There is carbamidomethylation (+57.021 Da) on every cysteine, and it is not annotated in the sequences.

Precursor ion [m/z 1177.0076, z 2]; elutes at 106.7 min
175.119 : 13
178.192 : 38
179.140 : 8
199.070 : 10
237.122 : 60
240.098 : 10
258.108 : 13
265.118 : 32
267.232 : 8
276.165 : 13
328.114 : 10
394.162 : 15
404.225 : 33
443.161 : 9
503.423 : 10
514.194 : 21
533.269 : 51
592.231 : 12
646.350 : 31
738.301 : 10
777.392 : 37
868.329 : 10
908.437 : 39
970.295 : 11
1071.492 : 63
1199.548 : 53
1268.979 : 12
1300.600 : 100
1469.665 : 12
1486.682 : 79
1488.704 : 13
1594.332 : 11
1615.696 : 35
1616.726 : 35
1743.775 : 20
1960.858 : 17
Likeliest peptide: TYESEQEWTQYMMLEQTR
How sure: almost certain, 99%
Modifications: none; Calculated monoisotopic mass: 2352.0038 Da; Mass error: -1.4 ppm; Bond coverage: 15 of 17; From protein: Rod cGMP-specific 3',5'-cyclic phosphodiesterase subunit alpha (PDE6A, P16499); Organism: Homo sapiens; Residues whose order the peaks leave open: T1-Y2, S4-E5
Explained peaks: 175.119 [y1]; 237.122 [a2]; 240.098 [EQ-H2O internal]; 258.108 [EQ internal]; 265.118 [b2]; 276.165 [y2]; 394.162 [b3]; 404.225 [y3]; 533.269 [y4]; 592.231 [b5-H2O]; 646.350 [y5]; 738.301 [b6]; 777.392 [y6]; 908.437 [y7]; 1071.492 [y8]; 1199.548 [y9]; 1300.600 [y10]; 1469.665 [y11-NH3]; 1486.682 [y11]; 1615.696 [y12]; 1743.775 [y13]

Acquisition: Sample origin: Homo sapiens. Label-free quantitative proteomics of organelle (mitochondria)-enriched fractions of retinal pigment epithelium from human donor eyes, comparing donors without AMD (Minnesota Grading System stage 1) with donors with early AMD (stage 2). The aim is to find dysregulation of the RPE mitochondrial proteome during the transition from healthy aging to early AMD. Conditions of this sample: material: retinal pigment epithelium, organelle-enriched fraction; clinical group: no AMD (Minnesota Grading System stage 1). Enzymatic digestion was performed using trypsin. These spectra were measured on Orbitrap Fusion Lumos.